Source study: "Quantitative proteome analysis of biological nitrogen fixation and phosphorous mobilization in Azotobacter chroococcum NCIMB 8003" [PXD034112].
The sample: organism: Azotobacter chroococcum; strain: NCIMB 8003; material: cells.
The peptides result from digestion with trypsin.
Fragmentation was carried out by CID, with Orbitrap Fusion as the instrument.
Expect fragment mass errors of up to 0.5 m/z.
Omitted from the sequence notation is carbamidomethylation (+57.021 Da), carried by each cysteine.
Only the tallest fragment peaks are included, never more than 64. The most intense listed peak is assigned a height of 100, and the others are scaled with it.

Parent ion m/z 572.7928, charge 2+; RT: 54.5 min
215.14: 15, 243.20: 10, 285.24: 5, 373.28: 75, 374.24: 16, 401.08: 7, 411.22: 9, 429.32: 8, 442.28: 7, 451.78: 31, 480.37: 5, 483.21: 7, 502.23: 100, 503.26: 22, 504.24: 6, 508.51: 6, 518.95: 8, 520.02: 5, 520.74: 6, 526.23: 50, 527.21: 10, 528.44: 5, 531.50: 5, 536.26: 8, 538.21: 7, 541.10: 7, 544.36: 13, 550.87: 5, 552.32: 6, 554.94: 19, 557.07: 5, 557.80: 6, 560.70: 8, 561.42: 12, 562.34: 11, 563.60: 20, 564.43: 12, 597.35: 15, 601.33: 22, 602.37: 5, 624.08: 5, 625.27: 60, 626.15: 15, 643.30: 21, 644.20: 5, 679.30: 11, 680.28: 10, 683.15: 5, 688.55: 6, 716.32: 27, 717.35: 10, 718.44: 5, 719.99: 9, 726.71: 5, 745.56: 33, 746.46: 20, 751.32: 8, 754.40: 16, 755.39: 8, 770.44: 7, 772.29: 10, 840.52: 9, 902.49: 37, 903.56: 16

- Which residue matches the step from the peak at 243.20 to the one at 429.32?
  Peak-to-peak difference 186.12; matches tryptophan (W), residue mass 186.08.

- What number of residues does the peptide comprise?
  9 residues long.

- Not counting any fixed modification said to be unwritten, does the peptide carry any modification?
  No, nothing to report.

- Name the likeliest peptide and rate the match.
  EIWDVEPTR
Estimated probability: 99%

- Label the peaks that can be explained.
  a2 at 215.14 | b2 at 243.20 | y3 at 373.28 | y3+i at 374.24 | b3-H2O at 411.22 | b3 at 429.32 | y7^2 at 451.78 | y4 at 502.23 | y4+i at 503.26 | b4-H2O at 526.23 | b4-H2O+i at 527.21 | b4 at 544.36 | y5 at 601.33 | y5+i at 602.37 | b5-H2O at 625.27 | b5-H2O+i at 626.15 | b5 at 643.30 | b5+i at 644.20 | y6 at 716.32 | y6+i at 717.35 | b6-H2O at 754.40 | b6-H2O+i at 755.39 | b6 at 772.29 | y7 at 902.49 | y7+i at 903.56

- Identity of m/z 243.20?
  The signal at m/z 243.20 is annotated b2: the first 2 residues (EI), charge 1+.

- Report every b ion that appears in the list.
  b2, b3, b4, b5 and b6.

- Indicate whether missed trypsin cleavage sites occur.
  It has none.

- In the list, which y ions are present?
  y3, y4, y5, y6 and y7.